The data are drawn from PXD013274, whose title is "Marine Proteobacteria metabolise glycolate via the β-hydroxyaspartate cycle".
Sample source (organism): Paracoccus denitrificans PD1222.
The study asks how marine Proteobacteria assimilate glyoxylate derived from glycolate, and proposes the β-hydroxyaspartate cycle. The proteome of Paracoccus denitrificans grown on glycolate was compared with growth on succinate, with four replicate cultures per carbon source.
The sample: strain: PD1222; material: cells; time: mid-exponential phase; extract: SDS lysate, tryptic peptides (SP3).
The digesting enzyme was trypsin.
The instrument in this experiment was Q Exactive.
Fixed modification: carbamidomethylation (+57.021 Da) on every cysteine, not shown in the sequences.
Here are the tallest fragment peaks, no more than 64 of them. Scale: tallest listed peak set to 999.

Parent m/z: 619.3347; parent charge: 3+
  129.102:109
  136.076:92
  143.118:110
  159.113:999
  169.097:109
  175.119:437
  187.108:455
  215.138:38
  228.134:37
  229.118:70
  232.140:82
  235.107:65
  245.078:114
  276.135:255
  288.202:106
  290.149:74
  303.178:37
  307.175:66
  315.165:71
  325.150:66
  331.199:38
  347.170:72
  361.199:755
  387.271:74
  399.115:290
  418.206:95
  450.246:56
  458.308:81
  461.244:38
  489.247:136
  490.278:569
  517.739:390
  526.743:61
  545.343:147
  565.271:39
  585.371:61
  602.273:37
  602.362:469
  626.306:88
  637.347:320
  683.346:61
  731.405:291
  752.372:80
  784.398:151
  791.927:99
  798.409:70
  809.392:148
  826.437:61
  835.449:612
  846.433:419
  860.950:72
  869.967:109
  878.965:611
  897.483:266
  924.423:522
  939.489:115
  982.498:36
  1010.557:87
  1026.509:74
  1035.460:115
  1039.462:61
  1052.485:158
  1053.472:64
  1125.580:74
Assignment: VSSGARPELIDEGSAVIR
Probability: 99%
Mass error: +1.3 ppm; Matched intensity: 54%; Bonds covered: 13 of 17; Taxon: Paracoccus denitrificans
Assigned peaks:
- 159.113: a2+
- 835.449: y16++
- 878.965: y17++
- 602.362: y6+
- 187.108: b2+
- 175.119: y1+
- 846.433: y8+
- 637.347: b7-H2O+
- 731.405: y7+
- 897.483: b9+
- 784.398: b8+
- 545.343: y5+
- 245.078: DE internal
- 169.097: b2-H2O+
- 869.967: y17-H2O++
- 288.202: y2+
- 791.927: y15++
- 1010.557: b10+
- 458.308: y4+
- 387.271: y3+
- 1125.580: b11+
- 315.165: GSAV internal
- 229.118: ID internal
- 826.437: y16-H2O++